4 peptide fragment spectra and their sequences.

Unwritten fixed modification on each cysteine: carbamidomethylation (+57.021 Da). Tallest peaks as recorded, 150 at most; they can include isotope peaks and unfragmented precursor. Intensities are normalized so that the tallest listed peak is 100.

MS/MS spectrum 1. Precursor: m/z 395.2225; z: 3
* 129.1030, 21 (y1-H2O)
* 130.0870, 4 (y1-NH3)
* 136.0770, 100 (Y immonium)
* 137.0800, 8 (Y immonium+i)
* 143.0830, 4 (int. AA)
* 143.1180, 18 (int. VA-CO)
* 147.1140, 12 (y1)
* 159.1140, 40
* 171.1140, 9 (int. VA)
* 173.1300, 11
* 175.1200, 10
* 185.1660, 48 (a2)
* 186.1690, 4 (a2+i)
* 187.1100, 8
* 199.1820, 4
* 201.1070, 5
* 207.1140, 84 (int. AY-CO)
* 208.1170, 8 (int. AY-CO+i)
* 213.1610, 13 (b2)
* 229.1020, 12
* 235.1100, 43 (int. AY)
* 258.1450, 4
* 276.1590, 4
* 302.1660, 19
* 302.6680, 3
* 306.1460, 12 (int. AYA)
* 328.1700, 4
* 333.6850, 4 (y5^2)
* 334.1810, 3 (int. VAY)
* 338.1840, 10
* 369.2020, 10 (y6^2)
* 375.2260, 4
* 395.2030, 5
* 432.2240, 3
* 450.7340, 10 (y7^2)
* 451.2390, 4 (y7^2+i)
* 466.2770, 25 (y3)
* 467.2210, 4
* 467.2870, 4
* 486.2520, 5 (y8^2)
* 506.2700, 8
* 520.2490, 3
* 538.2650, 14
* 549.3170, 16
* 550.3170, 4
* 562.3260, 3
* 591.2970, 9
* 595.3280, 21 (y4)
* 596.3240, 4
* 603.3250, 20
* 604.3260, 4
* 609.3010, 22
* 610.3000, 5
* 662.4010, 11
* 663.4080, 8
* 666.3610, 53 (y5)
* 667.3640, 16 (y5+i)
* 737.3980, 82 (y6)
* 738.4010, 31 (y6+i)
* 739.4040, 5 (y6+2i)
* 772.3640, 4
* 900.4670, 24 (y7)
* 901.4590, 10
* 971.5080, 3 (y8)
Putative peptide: IVAYAAEYRK
Confidence in the match: confident, 99%
Chemical formula: C55H86N14O15
Precursor mass error: +5.0 ppm

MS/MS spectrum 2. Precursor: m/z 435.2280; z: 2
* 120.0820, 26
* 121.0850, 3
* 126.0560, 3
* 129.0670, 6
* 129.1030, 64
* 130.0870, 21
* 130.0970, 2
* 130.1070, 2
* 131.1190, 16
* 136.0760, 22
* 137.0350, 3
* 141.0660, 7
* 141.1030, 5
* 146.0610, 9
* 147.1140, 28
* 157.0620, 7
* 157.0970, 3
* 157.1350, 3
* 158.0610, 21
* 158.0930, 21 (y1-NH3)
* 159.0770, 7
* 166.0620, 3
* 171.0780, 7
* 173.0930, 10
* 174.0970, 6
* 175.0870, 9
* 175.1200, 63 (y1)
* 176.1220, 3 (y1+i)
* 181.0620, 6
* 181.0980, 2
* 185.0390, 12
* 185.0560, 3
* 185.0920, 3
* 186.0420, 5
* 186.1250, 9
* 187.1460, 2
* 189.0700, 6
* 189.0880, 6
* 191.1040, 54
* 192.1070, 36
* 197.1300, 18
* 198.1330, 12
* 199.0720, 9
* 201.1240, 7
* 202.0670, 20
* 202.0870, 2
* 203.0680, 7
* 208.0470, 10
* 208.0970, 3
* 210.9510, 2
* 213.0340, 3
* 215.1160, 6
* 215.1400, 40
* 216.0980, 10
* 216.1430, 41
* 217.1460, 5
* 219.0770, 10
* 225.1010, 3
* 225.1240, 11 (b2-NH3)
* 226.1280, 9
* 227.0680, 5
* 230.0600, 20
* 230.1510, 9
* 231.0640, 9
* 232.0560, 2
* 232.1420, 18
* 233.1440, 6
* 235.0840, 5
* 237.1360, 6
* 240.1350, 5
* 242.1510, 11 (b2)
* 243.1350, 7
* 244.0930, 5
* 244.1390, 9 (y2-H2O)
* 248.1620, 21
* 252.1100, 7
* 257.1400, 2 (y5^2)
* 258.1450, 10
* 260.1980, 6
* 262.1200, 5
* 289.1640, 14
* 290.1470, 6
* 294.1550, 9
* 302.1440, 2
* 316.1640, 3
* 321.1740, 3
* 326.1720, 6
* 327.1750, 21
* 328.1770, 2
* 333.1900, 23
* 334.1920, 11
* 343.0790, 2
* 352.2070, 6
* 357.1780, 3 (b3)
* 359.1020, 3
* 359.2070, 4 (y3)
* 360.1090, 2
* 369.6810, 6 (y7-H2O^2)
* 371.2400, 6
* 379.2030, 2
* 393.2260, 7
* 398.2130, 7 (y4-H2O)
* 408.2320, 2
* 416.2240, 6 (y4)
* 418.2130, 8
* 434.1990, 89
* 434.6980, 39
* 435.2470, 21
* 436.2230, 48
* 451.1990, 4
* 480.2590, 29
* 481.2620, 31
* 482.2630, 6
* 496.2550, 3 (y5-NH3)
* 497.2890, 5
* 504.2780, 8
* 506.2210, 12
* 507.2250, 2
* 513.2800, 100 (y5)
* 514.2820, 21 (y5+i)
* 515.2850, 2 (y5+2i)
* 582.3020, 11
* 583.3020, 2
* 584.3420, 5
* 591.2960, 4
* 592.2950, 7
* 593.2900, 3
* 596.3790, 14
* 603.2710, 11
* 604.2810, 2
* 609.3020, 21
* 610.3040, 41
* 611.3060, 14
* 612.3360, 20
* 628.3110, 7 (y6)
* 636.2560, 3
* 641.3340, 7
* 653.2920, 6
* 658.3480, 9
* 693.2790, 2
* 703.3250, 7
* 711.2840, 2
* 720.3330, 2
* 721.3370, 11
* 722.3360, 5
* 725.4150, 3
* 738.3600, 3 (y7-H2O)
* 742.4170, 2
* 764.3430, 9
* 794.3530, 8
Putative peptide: LQDPGPSR
Confidence in the match: probable, 95%
Chemical formula: C36H60N12O13
Precursor mass error: +1.3 ppm

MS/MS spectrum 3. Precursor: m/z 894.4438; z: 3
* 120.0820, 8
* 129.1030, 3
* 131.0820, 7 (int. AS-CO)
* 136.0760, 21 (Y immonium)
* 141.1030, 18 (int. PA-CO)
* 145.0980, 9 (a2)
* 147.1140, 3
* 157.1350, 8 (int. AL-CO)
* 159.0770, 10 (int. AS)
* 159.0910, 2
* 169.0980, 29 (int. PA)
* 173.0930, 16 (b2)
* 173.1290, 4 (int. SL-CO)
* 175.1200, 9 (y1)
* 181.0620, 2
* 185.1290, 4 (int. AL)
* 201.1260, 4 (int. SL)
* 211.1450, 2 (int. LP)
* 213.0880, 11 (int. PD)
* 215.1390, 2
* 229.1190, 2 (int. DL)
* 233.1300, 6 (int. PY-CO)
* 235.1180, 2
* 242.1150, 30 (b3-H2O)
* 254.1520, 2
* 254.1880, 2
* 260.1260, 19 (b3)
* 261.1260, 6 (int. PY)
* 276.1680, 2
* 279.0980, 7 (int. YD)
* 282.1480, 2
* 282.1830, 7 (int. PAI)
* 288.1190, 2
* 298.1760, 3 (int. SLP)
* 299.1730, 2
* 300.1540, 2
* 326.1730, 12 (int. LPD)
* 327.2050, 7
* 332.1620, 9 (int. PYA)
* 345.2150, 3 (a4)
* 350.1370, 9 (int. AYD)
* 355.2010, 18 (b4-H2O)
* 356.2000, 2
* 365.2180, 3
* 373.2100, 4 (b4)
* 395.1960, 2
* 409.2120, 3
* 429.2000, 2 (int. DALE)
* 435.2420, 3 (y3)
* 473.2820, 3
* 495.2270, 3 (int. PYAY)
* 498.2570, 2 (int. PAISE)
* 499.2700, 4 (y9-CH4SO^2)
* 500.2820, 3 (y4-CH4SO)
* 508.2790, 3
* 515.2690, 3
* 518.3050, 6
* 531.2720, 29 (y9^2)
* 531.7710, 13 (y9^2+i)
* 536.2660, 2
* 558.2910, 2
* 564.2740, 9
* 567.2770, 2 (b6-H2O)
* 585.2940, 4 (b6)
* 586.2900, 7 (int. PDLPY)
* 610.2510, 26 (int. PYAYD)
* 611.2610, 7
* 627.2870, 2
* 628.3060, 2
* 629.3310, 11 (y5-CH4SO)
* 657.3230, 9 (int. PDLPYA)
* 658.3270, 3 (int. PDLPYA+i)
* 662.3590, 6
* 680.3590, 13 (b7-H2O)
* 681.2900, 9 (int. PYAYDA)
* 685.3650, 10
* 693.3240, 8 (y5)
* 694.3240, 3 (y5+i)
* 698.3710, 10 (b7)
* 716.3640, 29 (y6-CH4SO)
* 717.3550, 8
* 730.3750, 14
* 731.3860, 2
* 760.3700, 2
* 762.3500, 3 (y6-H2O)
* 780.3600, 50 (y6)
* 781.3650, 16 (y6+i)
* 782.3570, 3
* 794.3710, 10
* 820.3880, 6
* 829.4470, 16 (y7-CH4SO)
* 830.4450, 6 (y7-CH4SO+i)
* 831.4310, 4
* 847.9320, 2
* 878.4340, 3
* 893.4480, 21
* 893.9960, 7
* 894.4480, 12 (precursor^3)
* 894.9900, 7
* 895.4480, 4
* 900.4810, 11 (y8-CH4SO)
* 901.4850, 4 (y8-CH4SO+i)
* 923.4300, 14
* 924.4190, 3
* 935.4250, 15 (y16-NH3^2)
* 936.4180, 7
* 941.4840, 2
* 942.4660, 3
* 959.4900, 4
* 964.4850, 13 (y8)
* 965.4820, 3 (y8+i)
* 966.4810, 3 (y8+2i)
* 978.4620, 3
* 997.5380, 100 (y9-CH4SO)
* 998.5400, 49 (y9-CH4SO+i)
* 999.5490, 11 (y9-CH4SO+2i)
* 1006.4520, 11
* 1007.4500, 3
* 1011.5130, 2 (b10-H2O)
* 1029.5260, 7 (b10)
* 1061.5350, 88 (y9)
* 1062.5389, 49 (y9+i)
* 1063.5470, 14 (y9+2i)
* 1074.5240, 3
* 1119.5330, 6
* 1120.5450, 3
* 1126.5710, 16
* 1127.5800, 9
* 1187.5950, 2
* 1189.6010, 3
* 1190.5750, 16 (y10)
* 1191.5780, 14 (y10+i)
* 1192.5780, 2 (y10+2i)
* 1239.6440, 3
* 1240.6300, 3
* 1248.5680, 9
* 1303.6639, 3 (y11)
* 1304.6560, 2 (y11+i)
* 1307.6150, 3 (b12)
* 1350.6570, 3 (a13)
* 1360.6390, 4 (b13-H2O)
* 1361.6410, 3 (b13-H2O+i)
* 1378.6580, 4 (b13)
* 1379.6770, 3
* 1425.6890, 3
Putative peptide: TASLPDLPYAYDALEPAISEEIM(ox)R
Confidence in the match: confident, 99%
Chemical formula: C119H185N27O41S
Precursor mass error: +5.7 ppm

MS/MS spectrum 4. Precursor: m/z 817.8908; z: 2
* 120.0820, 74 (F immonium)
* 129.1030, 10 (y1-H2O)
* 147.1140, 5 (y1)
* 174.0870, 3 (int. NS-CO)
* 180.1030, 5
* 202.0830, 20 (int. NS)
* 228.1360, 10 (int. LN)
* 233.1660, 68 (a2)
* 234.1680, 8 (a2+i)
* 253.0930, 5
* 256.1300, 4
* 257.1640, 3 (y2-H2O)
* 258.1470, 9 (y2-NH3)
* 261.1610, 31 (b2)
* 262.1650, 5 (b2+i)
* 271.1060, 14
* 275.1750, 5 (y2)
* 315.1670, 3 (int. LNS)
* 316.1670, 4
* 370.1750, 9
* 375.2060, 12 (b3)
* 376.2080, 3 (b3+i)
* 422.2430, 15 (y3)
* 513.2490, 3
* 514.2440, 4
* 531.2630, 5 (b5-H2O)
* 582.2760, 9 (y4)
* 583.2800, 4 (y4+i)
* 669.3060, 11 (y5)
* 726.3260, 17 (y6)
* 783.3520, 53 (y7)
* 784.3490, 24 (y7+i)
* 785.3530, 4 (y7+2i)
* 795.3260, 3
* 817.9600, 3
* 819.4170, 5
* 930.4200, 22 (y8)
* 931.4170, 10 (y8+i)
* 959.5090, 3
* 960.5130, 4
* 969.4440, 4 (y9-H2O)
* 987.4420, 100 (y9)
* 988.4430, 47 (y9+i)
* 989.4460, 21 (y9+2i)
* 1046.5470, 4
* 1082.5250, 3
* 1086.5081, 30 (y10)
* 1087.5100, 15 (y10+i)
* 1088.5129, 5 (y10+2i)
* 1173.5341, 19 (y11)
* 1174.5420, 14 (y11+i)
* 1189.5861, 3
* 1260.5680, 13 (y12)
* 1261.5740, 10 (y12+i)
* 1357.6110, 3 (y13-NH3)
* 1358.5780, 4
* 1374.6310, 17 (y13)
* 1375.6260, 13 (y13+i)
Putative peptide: FLNSSVGFGGSCFQK
Confidence in the match: confident, 99%
Chemical formula: C73H107N19O22S
Precursor mass error: +6.8 ppm

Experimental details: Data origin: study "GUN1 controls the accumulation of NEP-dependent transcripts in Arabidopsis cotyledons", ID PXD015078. The specimen is from Arabidopsis thaliana. For digestion, trypsin was used. Instrument of acquisition: Q Exactive.